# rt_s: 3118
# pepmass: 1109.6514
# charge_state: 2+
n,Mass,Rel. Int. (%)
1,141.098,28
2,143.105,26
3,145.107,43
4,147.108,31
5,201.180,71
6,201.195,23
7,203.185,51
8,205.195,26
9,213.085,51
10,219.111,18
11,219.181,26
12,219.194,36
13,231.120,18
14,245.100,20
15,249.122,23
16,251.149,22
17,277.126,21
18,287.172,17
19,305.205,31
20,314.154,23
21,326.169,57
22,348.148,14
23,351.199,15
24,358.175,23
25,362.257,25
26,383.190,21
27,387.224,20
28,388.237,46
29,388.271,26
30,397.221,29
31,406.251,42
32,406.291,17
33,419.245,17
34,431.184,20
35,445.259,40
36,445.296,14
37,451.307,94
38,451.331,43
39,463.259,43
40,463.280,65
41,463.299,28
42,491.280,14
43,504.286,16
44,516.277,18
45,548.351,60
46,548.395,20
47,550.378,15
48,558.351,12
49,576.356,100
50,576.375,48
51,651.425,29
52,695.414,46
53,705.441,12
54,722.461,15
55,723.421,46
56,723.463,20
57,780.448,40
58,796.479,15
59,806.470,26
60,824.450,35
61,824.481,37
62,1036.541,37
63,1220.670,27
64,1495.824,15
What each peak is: 451.31 is y1 | 463.28 is b2 | 576.38 is b3 | 723.42 is b4 | 406.25 is b1 | 445.26 is b2-H2O | 1036.54 is b7 | 824.48 is b5 | 651.43 is y3 | 1220.67 is b9 | 806.47 is b5-H2O | 722.46 is y4 | 550.38 is y2 | 796.48 is a5 | 1495.82 is y11 | 558.35 is b3-H2O | 705.44 is y4-NH3
Proposed sequence: (itraq8)-TGLFTPDLAFEATVK(itraq8)
ID confidence: almost certain
PTMs: an iTRAQ 8-plex tag on the N-terminus and an iTRAQ 8-plex tag on K15 | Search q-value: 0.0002 | Measured neutral mass: 2217.288 Da | Residues whose order the peaks leave open: P6-D7, L8-A9, F10-E11

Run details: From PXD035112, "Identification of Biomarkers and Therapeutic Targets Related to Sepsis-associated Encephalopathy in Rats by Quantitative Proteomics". The analysed material came from Rattus norvegicus. The study looks for brain proteins altered in sepsis-associated encephalopathy in a rat model. Rats got cecal ligation and puncture (CLP) or sham surgery, whole brains were taken 24 h later, and pooled brain lysates from both groups were compared by isobaric-labelled quantitative proteomics. Conditions of this sample: strain: Sprague-Dawley; material: whole brain tissue; time: 24 h after surgery; mixed groups: cecal ligation and puncture sepsis and sham surgery. The protein sample was treated with trypsin for digestion. The measurements were made on TripleTOF 5600.